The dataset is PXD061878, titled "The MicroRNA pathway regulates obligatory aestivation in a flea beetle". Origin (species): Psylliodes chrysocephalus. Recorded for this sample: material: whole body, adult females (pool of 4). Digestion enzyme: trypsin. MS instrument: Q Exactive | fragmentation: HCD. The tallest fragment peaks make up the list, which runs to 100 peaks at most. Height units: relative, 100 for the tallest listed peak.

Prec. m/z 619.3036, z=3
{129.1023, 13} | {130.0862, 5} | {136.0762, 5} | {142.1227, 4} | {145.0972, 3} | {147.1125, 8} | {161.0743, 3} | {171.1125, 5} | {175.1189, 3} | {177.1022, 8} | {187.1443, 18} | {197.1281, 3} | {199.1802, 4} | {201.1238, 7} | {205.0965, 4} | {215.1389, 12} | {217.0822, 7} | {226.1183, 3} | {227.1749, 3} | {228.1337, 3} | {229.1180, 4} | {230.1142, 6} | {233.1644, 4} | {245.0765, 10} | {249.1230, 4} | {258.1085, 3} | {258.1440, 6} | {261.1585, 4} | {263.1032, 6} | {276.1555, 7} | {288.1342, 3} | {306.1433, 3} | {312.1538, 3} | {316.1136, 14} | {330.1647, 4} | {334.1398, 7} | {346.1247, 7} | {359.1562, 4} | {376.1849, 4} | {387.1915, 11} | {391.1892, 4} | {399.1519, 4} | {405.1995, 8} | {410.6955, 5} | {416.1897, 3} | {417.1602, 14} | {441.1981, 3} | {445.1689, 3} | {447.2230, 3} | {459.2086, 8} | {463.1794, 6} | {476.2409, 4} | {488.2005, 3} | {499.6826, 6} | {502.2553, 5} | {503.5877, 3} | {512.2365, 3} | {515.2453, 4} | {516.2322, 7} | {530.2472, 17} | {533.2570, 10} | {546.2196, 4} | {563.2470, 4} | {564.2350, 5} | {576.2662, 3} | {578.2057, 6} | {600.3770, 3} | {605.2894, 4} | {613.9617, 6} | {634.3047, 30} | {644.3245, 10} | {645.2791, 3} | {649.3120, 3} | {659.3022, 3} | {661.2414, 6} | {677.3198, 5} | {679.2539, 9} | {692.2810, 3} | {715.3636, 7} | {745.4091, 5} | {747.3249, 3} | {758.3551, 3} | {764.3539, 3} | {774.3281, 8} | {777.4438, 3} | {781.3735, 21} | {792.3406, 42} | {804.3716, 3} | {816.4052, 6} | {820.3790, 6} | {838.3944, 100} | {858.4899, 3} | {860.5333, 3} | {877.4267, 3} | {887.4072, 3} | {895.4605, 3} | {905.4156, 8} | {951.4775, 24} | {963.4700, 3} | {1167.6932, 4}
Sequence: ITDEAFDILGFTQEEK (low, 50%) / LTDEAFDILGFTQEEK (low, 50%)
Leucine and isoleucine cannot be told apart here.
Precursor neutral mass: 1854.889 Da
Explained peaks under the best match: 838.39 -> y(7); 792.34 -> b(7); 634.30 -> y(5); 951.48 -> y(8); 781.37 -> y(6); 187.14 -> a(2); 530.25 -> b(5); 417.16 -> internal-TDEA; 316.11 -> internal-DEA; 129.10 -> y(1)-H2O; 215.14 -> b(2); 387.19 -> y(3)-H2O; 533.26 -> y(4); 245.08 -> internal-DE; 147.11 -> y(1); 405.20 -> y(3); 177.10 -> internal-GF-CO; 774.33 -> b(7)-H2O; 459.21 -> b(4); 201.12 -> internal-DI-CO; 334.14 -> internal-AFD; 516.23 -> y(4)-NH3; 276.16 -> y(2); 346.12 -> internal-TDE; 217.08 -> internal-TD; 820.38 -> y(7)-H2O; 258.14 -> y(2)-H2O; 463.18 -> internal-DEAF; 263.10 -> internal-FD; 230.11 -> internal-TQ; 171.11 -> internal-LG; 130.09 -> y(1)-NH3; 677.32 -> b(6); 410.70 -> y(7)-H2O++; 229.12 -> internal-DI; 199.18 -> internal-IL-CO; 359.16 -> internal-TQE; 515.25 -> y(4)-H2O; 391.19 -> y(6)++; 476.24 -> y(8)++; 376.18 -> internal-FDI; 330.16 -> b(3); 205.10 -> internal-GF; 249.12 -> internal-FT; 887.41 -> b(8)-H2O; 659.30 -> b(6)-H2O; 447.22 -> internal-AFDI; 312.15 -> b(3)-H2O; 227.17 -> internal-IL; 441.20 -> b(4)-H2O; 258.11 -> internal-QE; 512.24 -> b(5)-H2O; 488.20 -> internal-TQEE; 197.13 -> b(2)-H2O; 306.14 -> internal-GFT; 288.13 -> internal-GFT-H2O